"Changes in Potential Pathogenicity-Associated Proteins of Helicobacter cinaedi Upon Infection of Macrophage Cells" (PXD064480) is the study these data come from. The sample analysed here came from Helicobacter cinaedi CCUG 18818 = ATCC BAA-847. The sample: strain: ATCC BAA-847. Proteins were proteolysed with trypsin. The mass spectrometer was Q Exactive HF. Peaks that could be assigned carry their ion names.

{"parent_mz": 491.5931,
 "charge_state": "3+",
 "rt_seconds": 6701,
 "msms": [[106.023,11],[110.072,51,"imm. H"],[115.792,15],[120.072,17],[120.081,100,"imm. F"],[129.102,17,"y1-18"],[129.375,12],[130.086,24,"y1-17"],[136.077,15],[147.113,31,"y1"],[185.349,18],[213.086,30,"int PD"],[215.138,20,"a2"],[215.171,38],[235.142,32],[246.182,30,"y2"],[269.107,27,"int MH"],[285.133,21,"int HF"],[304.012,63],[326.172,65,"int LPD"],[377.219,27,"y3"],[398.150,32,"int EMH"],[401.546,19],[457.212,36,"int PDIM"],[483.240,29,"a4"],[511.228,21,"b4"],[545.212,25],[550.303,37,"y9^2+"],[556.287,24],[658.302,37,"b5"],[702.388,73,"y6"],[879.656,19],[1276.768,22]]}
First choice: IEMHFLPDIMVK (confidence 0.99)
Theoretical neutral mass: 1471.7567 Da
Mass error: +0.5 ppm
Intensity explained: 68%
Backbone bonds with an ion: 7 of 11
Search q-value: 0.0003
Species: Helicobacter cinaedi
Precursor neutral mass: 1471.757 Da
Residues the ladder does not order: I1-M3, P7-I9